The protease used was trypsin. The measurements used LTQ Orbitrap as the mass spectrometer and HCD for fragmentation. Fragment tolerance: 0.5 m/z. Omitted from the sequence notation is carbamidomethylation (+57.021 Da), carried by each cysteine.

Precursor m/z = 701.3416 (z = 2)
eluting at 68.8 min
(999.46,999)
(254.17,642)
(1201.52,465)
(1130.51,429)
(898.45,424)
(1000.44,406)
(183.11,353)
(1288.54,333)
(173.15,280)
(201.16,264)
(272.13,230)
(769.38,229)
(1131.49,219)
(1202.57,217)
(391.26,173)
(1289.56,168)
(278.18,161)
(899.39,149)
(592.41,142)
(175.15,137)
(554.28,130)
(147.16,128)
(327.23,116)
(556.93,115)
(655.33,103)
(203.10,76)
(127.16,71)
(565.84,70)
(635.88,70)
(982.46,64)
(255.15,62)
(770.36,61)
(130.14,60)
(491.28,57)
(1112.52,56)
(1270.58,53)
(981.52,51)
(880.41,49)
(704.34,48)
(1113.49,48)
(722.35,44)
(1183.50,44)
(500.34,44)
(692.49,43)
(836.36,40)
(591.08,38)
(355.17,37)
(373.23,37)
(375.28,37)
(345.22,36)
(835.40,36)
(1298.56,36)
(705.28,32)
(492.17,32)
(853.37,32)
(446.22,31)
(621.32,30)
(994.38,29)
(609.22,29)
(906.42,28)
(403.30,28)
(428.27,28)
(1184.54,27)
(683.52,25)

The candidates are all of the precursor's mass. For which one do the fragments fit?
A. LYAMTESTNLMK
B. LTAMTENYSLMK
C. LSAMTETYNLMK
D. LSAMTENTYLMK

D
Match counts for b and y ions: 4 for A, 4 for B, 14 for C and 16 for D.

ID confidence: confident, 99%
Matched peaks: y1-NH3 (130.14) | y1 (147.16) | a2 (173.15) | b2-H2O (183.11) | b2 (201.16) | b3-H2O (254.17) | b3 (272.13) | y2 (278.18) | y3-H2O (373.23) | a4 (375.28) | y3 (391.26) | b4 (403.30) | y8++ (500.34) | y4 (554.28) | y9-H2O++ (556.93) | y9++ (565.84) | y10-H2O++ (592.41) | y5 (655.33) | precursor-H2O++ (692.49) | y6 (769.38) | y6 M+1 (770.36) | y7-H2O (880.41) | y7 (898.45) | y7 M+1 (899.39) | y8-H2O (981.52) | y8-NH3 (982.46) | b9-NH3 (994.38) | y8 (999.46) | y8 M+1 (1000.44) | y9-H2O (1112.52) | y9 (1130.51) | y9 M+1 (1131.49) | y10-H2O (1183.50) | y10 (1201.52) | y10 M+1 (1202.57) | y11-H2O (1270.58) | y11 (1288.54) | y11 M+1 (1289.56)